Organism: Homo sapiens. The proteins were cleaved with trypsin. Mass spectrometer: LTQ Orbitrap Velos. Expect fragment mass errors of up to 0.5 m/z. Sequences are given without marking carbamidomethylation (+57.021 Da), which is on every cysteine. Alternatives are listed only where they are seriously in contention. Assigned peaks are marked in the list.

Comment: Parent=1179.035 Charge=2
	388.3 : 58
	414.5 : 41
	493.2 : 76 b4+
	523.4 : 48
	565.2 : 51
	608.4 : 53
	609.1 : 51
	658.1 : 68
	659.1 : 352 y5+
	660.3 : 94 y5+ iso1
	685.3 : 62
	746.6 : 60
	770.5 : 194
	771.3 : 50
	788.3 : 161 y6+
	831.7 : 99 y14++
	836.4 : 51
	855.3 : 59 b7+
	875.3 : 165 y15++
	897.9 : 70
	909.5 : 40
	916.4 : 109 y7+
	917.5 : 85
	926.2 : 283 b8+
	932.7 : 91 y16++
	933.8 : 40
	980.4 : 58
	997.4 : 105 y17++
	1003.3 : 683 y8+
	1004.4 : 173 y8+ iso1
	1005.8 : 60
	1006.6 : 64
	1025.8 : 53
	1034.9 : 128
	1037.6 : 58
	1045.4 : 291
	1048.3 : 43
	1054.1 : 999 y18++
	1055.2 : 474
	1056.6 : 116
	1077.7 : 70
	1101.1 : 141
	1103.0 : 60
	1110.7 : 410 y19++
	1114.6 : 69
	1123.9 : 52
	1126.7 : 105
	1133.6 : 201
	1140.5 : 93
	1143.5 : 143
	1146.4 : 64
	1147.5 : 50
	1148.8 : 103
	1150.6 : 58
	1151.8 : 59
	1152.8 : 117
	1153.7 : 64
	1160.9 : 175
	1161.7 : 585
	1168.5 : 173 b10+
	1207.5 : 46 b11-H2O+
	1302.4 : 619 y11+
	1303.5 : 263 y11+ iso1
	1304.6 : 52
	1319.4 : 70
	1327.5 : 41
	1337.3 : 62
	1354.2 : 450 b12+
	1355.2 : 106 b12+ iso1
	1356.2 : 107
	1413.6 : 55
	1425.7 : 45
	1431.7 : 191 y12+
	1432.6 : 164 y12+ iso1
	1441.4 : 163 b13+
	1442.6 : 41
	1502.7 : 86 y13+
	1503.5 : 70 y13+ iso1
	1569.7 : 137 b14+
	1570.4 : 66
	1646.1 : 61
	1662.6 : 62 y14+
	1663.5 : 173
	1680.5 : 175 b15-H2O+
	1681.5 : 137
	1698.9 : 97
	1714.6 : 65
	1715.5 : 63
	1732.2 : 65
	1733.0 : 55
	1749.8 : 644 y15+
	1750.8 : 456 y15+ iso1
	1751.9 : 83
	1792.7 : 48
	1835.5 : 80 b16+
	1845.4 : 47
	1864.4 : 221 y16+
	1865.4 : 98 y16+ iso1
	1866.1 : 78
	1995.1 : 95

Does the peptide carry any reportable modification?
No, nothing to report.

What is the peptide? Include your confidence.
HILEDSCAELGESKEHMESR
Chance of being right: 99%

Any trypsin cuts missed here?
1, after K14.

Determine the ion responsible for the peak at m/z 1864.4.
The peak at m/z 1864.4 is assigned to y16+, which represents the last 16 residues (DSCAELGESKEHMESR), charge 1+.